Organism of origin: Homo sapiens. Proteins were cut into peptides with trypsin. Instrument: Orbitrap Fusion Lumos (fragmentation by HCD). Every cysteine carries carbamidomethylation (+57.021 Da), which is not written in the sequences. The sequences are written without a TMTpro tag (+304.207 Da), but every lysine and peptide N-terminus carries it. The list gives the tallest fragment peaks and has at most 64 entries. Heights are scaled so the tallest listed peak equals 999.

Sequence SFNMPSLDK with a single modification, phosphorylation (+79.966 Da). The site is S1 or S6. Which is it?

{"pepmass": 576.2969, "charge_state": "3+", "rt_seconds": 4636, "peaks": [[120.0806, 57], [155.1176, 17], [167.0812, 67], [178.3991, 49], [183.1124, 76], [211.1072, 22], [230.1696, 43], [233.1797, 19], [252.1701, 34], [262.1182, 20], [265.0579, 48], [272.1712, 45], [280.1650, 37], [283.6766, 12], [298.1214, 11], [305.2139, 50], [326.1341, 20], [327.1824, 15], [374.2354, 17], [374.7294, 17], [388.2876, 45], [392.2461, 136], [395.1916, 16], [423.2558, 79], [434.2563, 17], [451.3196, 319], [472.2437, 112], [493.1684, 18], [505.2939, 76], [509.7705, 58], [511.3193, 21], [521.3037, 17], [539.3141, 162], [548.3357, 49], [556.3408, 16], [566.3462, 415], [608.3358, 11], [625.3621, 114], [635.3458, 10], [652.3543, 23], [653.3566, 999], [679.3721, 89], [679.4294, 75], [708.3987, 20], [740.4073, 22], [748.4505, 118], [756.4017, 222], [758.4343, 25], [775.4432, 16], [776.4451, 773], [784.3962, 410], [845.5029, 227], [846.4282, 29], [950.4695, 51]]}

With the modification on S6 there is a fit to b_2 at 539.3141, b_3 at 653.3566 and b_4 at 784.3962; with it on S1 there is not. So it is S6: SFNMPS[+79.9663]LDK.

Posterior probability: 99%
Peak assignments: 120.0806 Imm-F | 262.1182 int FN | 265.0579 int PS[+79.9663] | 283.6766 y_2++ | 305.2139 tag ion | 374.7294 y_4-H3PO4++ | 392.2461 b_1 | 423.2558 y_5-H3PO4++ | 451.3196 y_1 | 472.2437 y_5++ | 493.1684 int PS[+79.9663]LD | 511.3193 a_2 | 521.3037 b_2-H2O | 539.3141 b_2 | 548.3357 y_2-H2O | 566.3462 y_2 | 625.3621 a_3 | 635.3458 b_3-H2O | 653.3566 b_3 | 679.4294 y_3 | 748.4505 y_4-H3PO4 | 756.4017 a_4 | 784.3962 b_4 | 845.5029 y_5-H3PO4 | 846.4282 y_4 | 950.4695 b_6-H3PO4